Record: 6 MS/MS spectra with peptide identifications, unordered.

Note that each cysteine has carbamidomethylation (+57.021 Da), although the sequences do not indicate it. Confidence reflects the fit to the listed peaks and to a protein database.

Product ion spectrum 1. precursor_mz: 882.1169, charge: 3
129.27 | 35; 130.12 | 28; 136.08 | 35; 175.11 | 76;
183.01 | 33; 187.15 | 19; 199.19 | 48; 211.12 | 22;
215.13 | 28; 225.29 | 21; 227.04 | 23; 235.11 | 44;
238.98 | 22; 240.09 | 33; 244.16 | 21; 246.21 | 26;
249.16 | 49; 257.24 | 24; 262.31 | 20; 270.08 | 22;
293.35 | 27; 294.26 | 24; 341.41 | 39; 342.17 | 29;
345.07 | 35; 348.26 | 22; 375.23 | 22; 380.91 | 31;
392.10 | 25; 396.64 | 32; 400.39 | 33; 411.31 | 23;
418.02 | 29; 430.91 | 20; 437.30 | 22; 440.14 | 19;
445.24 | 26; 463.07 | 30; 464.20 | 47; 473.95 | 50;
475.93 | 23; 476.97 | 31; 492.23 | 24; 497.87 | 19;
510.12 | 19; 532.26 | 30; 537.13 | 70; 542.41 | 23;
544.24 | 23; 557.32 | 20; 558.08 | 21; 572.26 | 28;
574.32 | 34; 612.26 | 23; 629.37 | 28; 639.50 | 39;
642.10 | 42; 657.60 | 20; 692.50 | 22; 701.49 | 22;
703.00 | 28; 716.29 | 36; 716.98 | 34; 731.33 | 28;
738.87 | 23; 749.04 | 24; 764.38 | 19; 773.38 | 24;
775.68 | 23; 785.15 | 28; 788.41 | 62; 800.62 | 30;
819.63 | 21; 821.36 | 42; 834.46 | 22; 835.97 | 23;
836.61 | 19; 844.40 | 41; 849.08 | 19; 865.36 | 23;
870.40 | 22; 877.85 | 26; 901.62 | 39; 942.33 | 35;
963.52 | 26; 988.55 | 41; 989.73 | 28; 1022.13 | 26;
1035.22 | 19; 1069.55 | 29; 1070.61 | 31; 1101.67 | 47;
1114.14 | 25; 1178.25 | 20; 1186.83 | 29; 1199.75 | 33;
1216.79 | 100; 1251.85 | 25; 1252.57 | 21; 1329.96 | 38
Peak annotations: 175.11 [y1], 345.07 [y3], 701.49 [y6], 788.41 [y7], 988.55 [y9], 1101.67 [y10], 1216.79 [y11], 1329.96 [y12], 731.33 [y13^2], 942.33 [b8], 1070.61 [b9], 963.52 [b17-H2O^2], 901.62 [y8 or y16^2], 989.73 [y9 isotope]
Candidate sequences:
1. ALQQCELVQNMIDLSISNLEGLR, probability 99%
Monoisotopic mass: 2643.3360 Da; Observed mass: 2643.329 Da; Stretches of unproven order: A1-V8, S15-I16, N18-E20, G21-L22

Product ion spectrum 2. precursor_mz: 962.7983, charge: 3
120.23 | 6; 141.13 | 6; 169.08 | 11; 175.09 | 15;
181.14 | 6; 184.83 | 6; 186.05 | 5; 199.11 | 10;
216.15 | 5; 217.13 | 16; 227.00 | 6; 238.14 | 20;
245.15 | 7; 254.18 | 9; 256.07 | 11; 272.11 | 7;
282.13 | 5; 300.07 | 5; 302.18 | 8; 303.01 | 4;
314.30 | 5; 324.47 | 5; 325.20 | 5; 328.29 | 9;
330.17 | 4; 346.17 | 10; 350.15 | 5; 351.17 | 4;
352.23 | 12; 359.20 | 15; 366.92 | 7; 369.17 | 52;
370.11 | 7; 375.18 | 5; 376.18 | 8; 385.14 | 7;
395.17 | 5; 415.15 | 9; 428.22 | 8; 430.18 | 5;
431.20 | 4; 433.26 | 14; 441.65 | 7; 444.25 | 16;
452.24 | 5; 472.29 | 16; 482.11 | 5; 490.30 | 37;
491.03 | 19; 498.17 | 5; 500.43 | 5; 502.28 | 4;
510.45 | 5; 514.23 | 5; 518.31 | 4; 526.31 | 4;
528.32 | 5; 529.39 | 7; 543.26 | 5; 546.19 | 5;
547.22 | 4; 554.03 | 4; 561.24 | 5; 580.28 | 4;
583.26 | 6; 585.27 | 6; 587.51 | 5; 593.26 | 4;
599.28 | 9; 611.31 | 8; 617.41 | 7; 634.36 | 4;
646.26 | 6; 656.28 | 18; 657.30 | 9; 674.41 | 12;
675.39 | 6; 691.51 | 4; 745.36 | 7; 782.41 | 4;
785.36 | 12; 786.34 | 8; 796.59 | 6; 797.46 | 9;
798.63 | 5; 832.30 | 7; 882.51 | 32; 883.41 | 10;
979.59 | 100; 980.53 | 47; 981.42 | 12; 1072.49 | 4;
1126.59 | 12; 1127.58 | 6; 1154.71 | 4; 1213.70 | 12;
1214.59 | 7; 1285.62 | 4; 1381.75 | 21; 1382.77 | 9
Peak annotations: 369.17 [y3], 585.27 [y5], 785.36 [y7], 882.51 [y8], 979.59 [y9], 490.30 [y9^2], 1126.59 [y10], 1213.70 [y11], 1381.75 [y13], 300.07 [b3], 561.24 [b6], 674.41 [b7], 254.18 [y2-H2O], 352.23 [y3-NH3], 282.13 [b3-H2O], 543.26 [b6-H2O], 175.09 [y1 or a2], 656.28 [y6 or b7-H2O], 120.23 [imm(F)], 370.11 [y3 isotope], 675.39 [b7 isotope], 883.41 [y8 isotope], 980.53 [y9 isotope], 1127.58 [y10 isotope], 1214.59 [y11 isotope], 1382.77 [y13 isotope]
Candidate sequences:
1. DSPFGGLPTFSLAQSPASFPPEASEPPR, probability 99%
Monoisotopic mass: 2885.3872 Da; Observed mass: 2885.373 Da; Stretches of unproven order: D1-P3, F4-G6, P8-S15, P16-A17, E22-A23, S24-E25, P26-R28

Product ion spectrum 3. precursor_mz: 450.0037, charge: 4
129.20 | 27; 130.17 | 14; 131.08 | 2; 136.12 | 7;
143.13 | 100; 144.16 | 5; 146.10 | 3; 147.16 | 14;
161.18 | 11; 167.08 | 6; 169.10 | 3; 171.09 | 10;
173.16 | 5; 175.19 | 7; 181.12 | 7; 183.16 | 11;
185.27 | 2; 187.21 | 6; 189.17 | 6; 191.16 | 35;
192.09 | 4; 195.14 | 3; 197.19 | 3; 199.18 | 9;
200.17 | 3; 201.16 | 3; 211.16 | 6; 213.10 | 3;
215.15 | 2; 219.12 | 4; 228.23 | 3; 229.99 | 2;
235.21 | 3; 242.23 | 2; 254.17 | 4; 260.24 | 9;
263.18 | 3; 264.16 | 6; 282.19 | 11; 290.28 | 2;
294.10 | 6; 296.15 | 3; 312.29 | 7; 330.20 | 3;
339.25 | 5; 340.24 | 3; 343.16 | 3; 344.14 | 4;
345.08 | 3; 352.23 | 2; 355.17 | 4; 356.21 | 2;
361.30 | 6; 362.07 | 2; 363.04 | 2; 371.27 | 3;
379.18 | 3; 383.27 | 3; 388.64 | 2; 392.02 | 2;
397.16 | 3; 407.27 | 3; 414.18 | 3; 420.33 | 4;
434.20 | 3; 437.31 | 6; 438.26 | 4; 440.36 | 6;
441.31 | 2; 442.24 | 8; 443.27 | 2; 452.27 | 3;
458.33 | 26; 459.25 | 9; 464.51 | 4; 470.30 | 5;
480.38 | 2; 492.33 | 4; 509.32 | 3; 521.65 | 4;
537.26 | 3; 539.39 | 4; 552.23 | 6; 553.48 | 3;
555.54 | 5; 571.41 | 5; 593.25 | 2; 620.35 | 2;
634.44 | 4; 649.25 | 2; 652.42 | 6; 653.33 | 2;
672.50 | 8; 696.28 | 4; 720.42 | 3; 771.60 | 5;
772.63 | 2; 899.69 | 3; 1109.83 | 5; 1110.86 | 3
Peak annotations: 147.16 [y1], 260.24 [y2], 361.30 [y3], 458.33 [y4], 571.41 [y5], 672.50 [y6], 771.60 [y7], 899.69 [y8], 1109.83 [y10], 652.42 [y12^2], 219.12 [b2], 407.27 [b4], 129.20 [y1-H2O], 242.23 [y2-H2O], 440.36 [y4-H2O], 191.16 [a2], 459.25 [y4 isotope], 772.63 [y7 isotope], 1110.86 [y10 isotope]
Candidate sequences:
1. SMSTSGHPIKVTLPTIK, probability 99%
Monoisotopic mass: 1795.9866 Da; Observed mass: 1795.986 Da; Stretches of unproven order: S1-M2, S3-T4, G6-H7, P8-I9

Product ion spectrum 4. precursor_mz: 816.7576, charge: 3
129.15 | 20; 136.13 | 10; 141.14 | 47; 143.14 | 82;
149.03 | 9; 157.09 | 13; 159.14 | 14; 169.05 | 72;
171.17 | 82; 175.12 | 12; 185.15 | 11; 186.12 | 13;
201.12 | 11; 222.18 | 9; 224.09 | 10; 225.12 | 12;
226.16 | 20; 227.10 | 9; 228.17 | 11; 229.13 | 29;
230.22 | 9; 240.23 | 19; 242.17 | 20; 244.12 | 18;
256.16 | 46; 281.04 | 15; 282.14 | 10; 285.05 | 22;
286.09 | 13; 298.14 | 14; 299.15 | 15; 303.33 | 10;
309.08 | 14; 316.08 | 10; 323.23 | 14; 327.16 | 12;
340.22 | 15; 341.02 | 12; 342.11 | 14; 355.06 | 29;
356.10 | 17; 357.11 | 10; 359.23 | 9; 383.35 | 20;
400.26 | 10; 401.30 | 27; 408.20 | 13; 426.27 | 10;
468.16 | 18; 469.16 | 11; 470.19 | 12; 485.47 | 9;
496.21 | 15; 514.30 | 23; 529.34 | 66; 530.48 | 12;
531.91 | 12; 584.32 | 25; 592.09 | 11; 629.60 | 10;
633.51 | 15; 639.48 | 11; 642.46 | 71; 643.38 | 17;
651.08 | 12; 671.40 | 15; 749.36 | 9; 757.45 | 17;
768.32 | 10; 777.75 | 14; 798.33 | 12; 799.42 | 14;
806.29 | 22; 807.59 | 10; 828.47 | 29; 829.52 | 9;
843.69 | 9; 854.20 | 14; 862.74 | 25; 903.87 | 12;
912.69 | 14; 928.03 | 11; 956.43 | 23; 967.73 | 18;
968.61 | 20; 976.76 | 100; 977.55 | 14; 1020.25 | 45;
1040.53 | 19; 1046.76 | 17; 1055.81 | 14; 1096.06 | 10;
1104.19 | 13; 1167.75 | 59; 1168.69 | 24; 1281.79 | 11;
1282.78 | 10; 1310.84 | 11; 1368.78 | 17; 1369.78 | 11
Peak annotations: 303.33 [y2], 529.34 [y4], 642.46 [y5], 757.45 [y6], 828.47 [y7], 1167.75 [y10], 1281.79 [y11], 1368.78 [y12], 862.74 [y16^2], 928.03 [y17^2], 976.76 [y18^2], 1020.25 [y19^2], 1055.81 [y20^2], 1104.19 [y21^2], 171.17 [b2], 242.17 [b3], 129.15 [y1-H2O], 143.14 [a2], 584.32 [b13^2 or y10^2], 530.48 [y4 isotope], 643.38 [y5 isotope], 829.52 [y7 isotope], 1168.69 [y10 isotope], 1282.78 [y11 isotope], 1369.78 [y12 isotope]
Candidate sequences:
1. GIAPASPMLGNASNPNKADIPERK, probability 99%
Monoisotopic mass: 2447.2591 Da; Observed mass: 2447.251 Da; Stretches of unproven order: G1-I2, L9-A12, P15-K17, P21-E22, R23-K24

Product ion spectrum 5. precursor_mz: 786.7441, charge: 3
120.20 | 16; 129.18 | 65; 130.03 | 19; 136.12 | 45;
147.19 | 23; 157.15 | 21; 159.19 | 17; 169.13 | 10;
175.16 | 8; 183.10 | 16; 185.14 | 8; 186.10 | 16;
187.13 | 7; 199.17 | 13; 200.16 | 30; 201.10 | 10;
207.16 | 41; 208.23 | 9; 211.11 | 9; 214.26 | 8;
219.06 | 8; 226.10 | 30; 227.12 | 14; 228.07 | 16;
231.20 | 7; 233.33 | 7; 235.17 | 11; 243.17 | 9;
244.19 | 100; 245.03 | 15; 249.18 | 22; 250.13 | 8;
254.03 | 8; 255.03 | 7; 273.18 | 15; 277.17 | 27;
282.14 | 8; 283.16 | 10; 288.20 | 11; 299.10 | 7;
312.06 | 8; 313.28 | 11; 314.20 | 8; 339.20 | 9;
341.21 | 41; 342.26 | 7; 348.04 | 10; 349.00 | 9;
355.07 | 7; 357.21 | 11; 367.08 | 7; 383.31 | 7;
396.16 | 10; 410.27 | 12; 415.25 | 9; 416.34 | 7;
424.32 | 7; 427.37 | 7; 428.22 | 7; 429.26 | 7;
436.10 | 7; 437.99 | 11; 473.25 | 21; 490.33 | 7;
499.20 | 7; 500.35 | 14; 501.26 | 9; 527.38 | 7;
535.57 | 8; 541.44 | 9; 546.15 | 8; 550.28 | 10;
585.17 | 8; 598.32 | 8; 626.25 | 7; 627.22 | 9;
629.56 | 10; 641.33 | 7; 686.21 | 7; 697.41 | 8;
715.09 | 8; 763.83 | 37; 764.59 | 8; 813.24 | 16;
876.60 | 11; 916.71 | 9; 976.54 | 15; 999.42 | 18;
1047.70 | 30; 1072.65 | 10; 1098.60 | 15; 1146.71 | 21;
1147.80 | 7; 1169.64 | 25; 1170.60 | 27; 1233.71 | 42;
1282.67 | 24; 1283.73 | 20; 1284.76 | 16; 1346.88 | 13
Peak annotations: 147.19 [y1], 357.21 [y3], 428.22 [y4], 715.09 [y12^2], 763.83 [y13^2], 157.15 [b2], 339.20 [y3-H2O], 410.27 [y4-H2O], 129.18 [a2 or y1-H2O], 226.10 [b3-H2O or y2-H2O], 244.19 [y2 or b3], 916.71 [y8 or b17^2], 120.20 [imm(F)], 136.12 [imm(Y)]
Candidate sequences:
1. GVSFGSGQLPPYDHLFEVALPK, probability 99%
Monoisotopic mass: 2357.2056 Da; Observed mass: 2357.210 Da; Stretches of unproven order: G1-V2, S3-L9, P11-V18, L20-P21

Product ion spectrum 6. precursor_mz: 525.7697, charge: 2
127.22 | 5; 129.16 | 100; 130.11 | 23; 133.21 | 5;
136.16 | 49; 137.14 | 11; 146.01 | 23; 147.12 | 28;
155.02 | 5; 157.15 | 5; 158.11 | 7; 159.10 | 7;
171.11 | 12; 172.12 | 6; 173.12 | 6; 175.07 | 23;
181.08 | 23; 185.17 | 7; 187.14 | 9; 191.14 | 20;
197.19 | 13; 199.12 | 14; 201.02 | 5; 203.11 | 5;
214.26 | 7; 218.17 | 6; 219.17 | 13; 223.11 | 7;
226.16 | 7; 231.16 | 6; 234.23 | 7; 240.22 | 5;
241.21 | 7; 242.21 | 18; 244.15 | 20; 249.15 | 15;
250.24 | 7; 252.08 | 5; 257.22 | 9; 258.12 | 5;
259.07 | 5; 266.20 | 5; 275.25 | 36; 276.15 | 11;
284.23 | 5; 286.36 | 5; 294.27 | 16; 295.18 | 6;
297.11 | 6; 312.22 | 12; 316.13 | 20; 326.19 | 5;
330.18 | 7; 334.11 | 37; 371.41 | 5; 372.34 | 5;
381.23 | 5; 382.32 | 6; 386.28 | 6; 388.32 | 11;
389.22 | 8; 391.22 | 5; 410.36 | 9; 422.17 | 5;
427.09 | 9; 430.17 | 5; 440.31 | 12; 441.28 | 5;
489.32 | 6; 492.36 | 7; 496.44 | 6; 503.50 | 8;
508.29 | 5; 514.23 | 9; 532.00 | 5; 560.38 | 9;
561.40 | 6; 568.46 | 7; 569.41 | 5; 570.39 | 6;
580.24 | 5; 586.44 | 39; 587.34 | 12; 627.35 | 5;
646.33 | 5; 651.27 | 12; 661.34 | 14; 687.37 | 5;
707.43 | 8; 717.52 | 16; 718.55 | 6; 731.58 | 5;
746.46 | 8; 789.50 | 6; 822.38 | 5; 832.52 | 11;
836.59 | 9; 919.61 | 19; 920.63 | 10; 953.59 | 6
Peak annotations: 175.07 [y1], 661.34 [y6], 388.32 [y7^2], 832.52 [y8], 219.17 [b2], 157.15 [y1-H2O], 158.11 [y1-NH3], 201.02 [b2-H2O], 191.14 [a2], 276.15 [y2 or b3]
Candidate sequences:
1. AFGNNTGLTR, probability 90%
Monoisotopic mass: 1049.5254 Da; Observed mass: 1049.525 Da; Stretches of unproven order: A1-F2, N5-T9

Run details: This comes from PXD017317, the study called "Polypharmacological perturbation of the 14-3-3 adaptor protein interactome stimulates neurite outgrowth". This sample is of Rattus norvegicus origin. Protease used: trypsin. Note that the instrument was Orbitrap Fusion. Fragment m/z values are accurate only to about 0.5.